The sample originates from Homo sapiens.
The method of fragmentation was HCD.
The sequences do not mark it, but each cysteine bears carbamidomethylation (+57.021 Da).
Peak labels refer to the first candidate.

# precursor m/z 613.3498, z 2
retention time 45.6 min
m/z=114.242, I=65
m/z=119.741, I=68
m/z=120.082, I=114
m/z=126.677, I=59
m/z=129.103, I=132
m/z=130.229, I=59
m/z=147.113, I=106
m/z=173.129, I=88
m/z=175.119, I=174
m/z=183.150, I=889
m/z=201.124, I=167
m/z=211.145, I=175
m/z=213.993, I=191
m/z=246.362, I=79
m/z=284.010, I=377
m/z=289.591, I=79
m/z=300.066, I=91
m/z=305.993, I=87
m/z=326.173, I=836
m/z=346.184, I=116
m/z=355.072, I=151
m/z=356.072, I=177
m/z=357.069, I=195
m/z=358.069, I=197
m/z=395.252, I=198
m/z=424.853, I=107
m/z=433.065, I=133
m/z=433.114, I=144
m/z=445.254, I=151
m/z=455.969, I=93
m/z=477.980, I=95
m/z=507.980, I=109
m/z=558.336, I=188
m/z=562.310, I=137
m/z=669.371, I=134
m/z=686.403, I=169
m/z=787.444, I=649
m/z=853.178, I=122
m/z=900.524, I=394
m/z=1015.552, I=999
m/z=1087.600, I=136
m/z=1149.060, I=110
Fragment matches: 175.119: y1+ +R, 346.184: y3+ +NG, 445.254: y4+ +V, 558.336: y5+ +L, 686.403: y6+ +Q, 787.444: y7+ +T, 900.524: y8+ +L, 1015.552: y9+ +D, 211.145: b2+ +PI, 326.173: b3+ +D, 669.371: y6-NH3+, 183.150: a2+
First choice: PIDLTQLVNGR
Probability correct: 99%
Mods: none
Chemical formula: C53H92N16O17
Precursor error: +2.0 ppm
Bond coverage: 8 of 10
Protein's organism: Homo sapiens
Observed mass: 1224.685 Da